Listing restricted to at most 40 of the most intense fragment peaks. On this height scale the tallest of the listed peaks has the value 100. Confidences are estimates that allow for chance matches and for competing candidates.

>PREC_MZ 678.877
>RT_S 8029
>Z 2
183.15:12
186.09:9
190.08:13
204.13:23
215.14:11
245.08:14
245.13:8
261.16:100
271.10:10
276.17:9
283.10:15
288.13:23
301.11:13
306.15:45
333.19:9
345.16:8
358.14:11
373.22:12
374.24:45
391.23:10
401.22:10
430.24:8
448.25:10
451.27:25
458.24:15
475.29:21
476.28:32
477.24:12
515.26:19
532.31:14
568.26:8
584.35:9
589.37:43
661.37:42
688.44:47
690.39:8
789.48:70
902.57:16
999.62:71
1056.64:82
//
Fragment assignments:
m/z 186.09: int. GQ
m/z 215.14: int. LT
m/z 276.17: y2
m/z 283.10: b3-H2O
m/z 301.11: b3
m/z 358.14: b4
m/z 476.28: y4
m/z 589.37: y5
m/z 688.44: y6
m/z 789.48: y7
m/z 902.57: y8
m/z 999.62: y9
m/z 1056.64: y10
Possible peptides:
1) DGQGPLTVISLTR (99%)
Backbone bonds with an ion: 8 of 12 | Stretches of unproven order: D1-Q3, S10-L11, T12-R13

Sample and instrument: Species sampled: Chlorobaculum tepidum TLS. The sample: material: whole cell lysate; time: 40 hours post incubation. Enzymatic digestion was performed using trypsin. Fragmentation by HCD.